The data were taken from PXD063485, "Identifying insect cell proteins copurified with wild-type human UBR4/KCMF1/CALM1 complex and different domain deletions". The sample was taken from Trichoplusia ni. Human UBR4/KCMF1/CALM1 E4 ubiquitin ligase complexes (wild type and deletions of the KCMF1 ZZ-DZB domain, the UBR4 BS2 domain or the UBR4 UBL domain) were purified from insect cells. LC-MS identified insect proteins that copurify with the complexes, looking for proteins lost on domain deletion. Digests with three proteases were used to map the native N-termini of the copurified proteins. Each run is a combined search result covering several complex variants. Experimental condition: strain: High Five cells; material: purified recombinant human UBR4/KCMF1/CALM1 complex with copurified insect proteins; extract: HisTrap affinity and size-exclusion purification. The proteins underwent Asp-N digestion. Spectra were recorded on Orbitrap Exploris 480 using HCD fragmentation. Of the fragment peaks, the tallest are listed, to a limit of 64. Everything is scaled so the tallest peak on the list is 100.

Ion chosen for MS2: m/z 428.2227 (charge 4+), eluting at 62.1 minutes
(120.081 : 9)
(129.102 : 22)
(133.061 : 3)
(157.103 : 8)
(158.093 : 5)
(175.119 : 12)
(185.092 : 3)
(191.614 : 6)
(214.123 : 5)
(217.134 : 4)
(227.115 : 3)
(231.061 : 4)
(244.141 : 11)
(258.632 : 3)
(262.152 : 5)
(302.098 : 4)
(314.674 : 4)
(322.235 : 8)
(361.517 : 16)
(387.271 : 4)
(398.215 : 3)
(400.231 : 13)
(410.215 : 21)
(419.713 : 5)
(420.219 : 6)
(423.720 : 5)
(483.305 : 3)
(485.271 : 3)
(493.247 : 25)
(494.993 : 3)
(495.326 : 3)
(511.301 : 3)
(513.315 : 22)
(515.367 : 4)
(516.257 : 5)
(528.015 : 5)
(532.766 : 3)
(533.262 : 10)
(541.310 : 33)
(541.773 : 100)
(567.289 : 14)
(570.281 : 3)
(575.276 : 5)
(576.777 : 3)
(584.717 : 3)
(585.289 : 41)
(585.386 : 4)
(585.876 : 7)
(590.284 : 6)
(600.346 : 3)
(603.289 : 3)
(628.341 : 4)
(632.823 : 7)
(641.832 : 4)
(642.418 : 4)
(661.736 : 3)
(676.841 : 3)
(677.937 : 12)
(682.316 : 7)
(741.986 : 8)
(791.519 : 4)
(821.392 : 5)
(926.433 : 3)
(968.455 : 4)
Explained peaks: 175.119 is y1, 262.152 is y2, 420.219 is y4, 567.289 is y5, 682.316 is y6, 419.713 is y7^2, 493.247 is y8^2, 541.773 is y9^2, 361.517 is y9^3, 585.289 is y10^2, 641.832 is y11^2, 244.141 is b2, 541.310 is b5, 628.341 is b6, 314.674 is b6^2, 158.093 is y1-17, 821.392 is y7-17, 968.455 is y8-17, 532.766 is y9-18^2, 533.262 is y9-17^2, 576.777 is y10-17^2, 632.823 is y11-18^2, 227.115 is b2-17, 410.215 is b4-18, 513.315 is a5, 600.346 is a6, 423.720 is prec-18^4, 185.092 is internal-SP, 516.257 is internal-PFRD, 120.081 is immonium F
Candidates, best first: {"RSPSLSPFRDFGTSR": "99%"}
Mods: none; Precursor error: -1.6 ppm; Bond coverage: 11 of 14; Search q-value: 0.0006; Protein: AT-rich interactive domain-containing protein 4A isoform X2 (LOC113504862, A0A7E5WQX1); Location: 952-966; Organism: Trichoplusia ni; Measured neutral mass: 1708.862 Da